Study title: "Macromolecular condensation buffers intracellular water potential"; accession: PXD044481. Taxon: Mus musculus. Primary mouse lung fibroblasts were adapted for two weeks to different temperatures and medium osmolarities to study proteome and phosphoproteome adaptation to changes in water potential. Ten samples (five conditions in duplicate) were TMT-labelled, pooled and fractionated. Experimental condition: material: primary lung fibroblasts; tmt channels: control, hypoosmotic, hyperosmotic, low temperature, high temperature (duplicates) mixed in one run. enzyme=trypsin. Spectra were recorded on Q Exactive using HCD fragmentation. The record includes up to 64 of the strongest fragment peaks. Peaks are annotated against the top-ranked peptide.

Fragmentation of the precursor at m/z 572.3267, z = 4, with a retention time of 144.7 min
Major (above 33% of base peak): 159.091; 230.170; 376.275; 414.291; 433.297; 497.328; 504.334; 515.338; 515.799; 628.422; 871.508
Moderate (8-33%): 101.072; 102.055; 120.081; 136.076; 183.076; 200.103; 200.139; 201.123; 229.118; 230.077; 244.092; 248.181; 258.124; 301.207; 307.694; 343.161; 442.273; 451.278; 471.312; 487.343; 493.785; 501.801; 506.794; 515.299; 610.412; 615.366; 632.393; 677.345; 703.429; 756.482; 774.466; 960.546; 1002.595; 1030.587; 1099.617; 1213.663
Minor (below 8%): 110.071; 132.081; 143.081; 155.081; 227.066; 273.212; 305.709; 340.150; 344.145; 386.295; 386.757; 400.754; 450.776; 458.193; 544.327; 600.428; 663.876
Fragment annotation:
- y2, 433.297
- b3, 515.338
- y3, 504.334
- immonium W, 159.091
- cleaved tag, 230.170
- b6, 871.508
- b3-H2O, 497.328
- b4, 628.422
- b2, 414.291
- y1, 376.275
- immonium Q, 101.072
- int(DN), 230.077
- y4, 632.393
- y5, 703.429
- b1, 301.207
- y4-NH3, 615.366
- y6, 774.466
- b5, 756.482
- int(QD), 244.092
- int(DL-CO), 201.123
- int(LDN), 343.161
- int(DL), 229.118
- int(AQ), 200.103
- b4-H2O, 610.412
- y7, 960.546
- b9, 1213.663
- int(WA), 258.124
- b8, 1099.617
- a3, 487.343
- a1, 273.212
- a4, 600.428
- int(DLD), 344.145
- int(AA), 143.081
- a2, 386.295
Sequence: [+229.1629]-ALTLQDLDNIWAAQAGK[+229.1629]
Probability: 99%
Lower-ranked matches: none close
PTMs: a TMT 6/10/11-plex tag on the N-terminus and a TMT 6/10/11-plex tag on K17 | Formula: C97[13C]8H170N24[15N]2O30 | Calculated mass: 2285.2785 Da | Precursor error: -0.4 ppm | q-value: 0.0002 | Protein match: Ubiquitin carboxyl-terminal hydrolase 9X (Usp9x, P70398) | Position in protein: 425-441 | Organism: Mus musculus | Precursor neutral mass: 2285.278 Da | Order taken from the database: L7-D8